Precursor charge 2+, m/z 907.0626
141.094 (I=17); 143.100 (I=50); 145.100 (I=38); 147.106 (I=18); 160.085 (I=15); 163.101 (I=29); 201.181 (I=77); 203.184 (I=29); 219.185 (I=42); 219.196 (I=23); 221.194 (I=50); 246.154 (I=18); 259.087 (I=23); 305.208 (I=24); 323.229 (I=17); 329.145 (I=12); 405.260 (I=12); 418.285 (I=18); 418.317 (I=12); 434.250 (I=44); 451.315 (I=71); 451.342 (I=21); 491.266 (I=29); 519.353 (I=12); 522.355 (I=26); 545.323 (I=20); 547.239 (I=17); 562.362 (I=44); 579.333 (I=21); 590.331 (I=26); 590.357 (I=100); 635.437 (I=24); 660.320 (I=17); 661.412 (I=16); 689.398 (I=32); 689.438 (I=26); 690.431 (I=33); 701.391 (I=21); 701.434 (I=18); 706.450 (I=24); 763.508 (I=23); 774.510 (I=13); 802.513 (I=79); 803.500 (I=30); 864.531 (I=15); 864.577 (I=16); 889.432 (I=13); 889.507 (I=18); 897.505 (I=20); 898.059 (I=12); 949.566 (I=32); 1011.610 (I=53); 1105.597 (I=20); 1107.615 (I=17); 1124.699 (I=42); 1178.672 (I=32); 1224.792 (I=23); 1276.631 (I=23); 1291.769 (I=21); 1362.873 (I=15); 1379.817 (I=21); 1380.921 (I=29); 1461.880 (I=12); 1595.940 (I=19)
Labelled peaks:
y1	451.315
y2	522.355
y3	635.437
y5	763.508
y6	864.531
y7	1011.610
y8	1124.699
y11++	690.431
b1	434.250
b5	802.513
b6	949.566
b8	1107.615
b9	1178.672
b10	1291.769
y4-NH3	689.438
prec-H2O++	898.059
Plausible peptides:
1. [iTRAQ8plex]-EGVVIFTGALAK[iTRAQ8plex] (99%)
Mods: an iTRAQ 8-plex tag on the N-terminus and an iTRAQ 8-plex tag on K12
Calculated mass: 1812.0970 Da
Explained intensity: 31%
Bond coverage: 9 of 11
Neutral mass: 1812.111 Da
Order not fixed by the main ion series: G2-V4

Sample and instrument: This one is from Arachis hypogaea. Experimental condition: run type: fraction series; material: shell; extract: high-pH reversed-phase peptide fraction; itraq channels: mixed treatment conditions. Digestion protease: trypsin. The instrument was TripleTOF 5600.